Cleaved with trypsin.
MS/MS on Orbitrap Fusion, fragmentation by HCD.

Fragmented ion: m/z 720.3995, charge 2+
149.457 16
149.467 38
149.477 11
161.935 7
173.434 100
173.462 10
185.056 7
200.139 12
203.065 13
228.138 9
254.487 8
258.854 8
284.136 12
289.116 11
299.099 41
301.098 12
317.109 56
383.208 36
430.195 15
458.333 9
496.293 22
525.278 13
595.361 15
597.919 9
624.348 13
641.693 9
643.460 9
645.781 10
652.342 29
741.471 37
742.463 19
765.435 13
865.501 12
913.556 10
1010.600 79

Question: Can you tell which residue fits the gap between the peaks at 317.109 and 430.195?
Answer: A residue mass of 113.084, that of leucine or isoleucine (L/I), matches the observed gap of 113.086.

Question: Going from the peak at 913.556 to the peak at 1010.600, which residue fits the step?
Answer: Measured gap 97.044 versus residue mass 97.053: a match to proline (P).

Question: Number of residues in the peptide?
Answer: Peptide length = 13 residues.

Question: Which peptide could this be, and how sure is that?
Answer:
* DSNLPTAPWVLVK: 99%

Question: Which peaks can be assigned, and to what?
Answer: b2-H2O 185.056 | b2 203.065 | a3 289.116 | b3-H2O 299.099 | b3 317.109 | int. PWV 383.208 | b4 430.195 | y4 458.333 | int. PWVL 496.293 | int. PWVLV 595.361 | int. PTAPWV 652.342 | y6 741.471 | y8 913.556 | y9 1010.600

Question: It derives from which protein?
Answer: D-alanine--D-alanine ligase (ddl, Q18BS9), residues 105 to 117.

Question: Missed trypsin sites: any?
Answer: There are none.

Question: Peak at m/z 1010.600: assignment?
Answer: For m/z 1010.600, the assignment is y9: the last 9 residues (PTAPWVLVK), charge 1+.